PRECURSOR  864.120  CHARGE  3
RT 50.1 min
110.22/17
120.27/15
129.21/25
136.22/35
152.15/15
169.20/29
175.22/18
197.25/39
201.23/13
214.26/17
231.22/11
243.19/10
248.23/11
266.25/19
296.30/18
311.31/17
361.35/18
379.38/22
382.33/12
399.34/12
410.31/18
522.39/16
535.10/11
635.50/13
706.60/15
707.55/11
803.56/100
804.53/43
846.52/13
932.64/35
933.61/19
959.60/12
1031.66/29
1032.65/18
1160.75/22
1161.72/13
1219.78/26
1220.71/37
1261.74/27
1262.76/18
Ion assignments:
175.22,y1 +R
522.39,y4 +AYL
635.50,y5 +L
706.60,y6 +A
803.56,y7 +P
932.64,y8 +E
1031.66,y9 +V
1160.75,y10 +E
1261.74,y11 +T
266.25,b2 +HK
379.38,b3 +I
535.10,b9^2
248.23,b2-H2O
361.35,b3-H2O
110.22,Imm-H
120.27,Imm-F
136.22,Imm-Y
804.53,y7+i
933.61,y8+i
1032.65,y9+i
1161.72,y10+i
1262.76,y11+i
Peptide: HKIPTAEYQNFTEVEPALAYLR
How sure: 90%
Formula: C119H180N30O35; Intensity explained: 61%; Protein match: Phosphoribosylamine--glycine ligase (purD, P15640); Protein positions: 115-136; Taxon: Escherichia coli; Residues the ladder does not order: H1-K2, P4-Q9, N10-F11, A19-L21

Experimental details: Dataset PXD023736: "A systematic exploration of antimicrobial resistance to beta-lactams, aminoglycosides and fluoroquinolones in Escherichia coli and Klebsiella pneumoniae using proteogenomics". Sample source (organism): Escherichia coli. The sample: material: cell pellet; medium: Mueller-Hinton II broth; time: overnight culture. The sample was digested using trypsin. The instrument was Orbitrap Fusion Lumos, and the fragmentation method was HCD. The fragment scans are low resolution (about ±0.5 m/z).